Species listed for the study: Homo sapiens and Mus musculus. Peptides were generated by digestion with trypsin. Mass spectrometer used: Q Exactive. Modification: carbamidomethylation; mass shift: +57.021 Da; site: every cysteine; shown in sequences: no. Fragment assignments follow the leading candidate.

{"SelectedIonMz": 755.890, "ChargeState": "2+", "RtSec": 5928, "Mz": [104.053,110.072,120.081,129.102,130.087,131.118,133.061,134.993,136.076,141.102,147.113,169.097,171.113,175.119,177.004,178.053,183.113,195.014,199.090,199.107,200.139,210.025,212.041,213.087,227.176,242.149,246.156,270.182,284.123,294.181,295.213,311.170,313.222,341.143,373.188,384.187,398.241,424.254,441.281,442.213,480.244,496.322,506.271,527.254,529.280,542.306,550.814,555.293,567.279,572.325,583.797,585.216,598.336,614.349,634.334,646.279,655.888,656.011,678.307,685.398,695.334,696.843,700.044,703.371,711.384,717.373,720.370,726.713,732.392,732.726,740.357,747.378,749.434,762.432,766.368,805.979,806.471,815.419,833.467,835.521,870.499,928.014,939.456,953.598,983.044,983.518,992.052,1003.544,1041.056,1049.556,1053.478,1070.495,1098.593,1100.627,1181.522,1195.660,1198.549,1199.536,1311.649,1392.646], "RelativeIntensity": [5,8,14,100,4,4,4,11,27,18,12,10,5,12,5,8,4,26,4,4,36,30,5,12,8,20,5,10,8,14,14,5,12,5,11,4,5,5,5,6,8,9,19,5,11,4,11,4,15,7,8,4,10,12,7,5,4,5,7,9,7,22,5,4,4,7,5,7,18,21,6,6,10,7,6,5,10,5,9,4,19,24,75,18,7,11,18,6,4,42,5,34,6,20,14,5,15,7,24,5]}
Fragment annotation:
147.113,y1 +K
294.181,y2 +F
480.244,y4 +GE
567.279,y5 +S
695.334,y6 +Q
939.456,y8 +PF
1070.495,y9 +M
1198.549,y10 +Q
1311.649,y11 +L
720.370,y12++ +K
200.139,b2 +AK
313.222,b3 +L
441.281,b4 +Q
572.325,b5 +M
129.102,y1-H2O
130.087,y1-NH3
678.307,y6-NH3
1053.478,y9-NH3
1181.522,y10-NH3
183.113,b2-NH3
295.213,b3-H2O
424.254,b4-NH3
555.293,b5-NH3
747.378,prec-NH3++
373.188,int(LQM)
646.279,int(PFQSGE)
104.053,Imm-M
120.081,Imm-F
Interpretation: AKLQMPFQSGEFK (0.99)
Modifications: none | Elemental formula: C69H107N17O19S | Calculated monoisotopic mass: 1509.7650 Da | Backbone bonds with an ion: 10 of 12 | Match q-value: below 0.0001 | Source protein: DNA-directed RNA polymerase, mitochondrial (POLRMT, O00411) | Protein's organism: Homo sapiens | Stretches of unproven order: P6-F7, G10-E11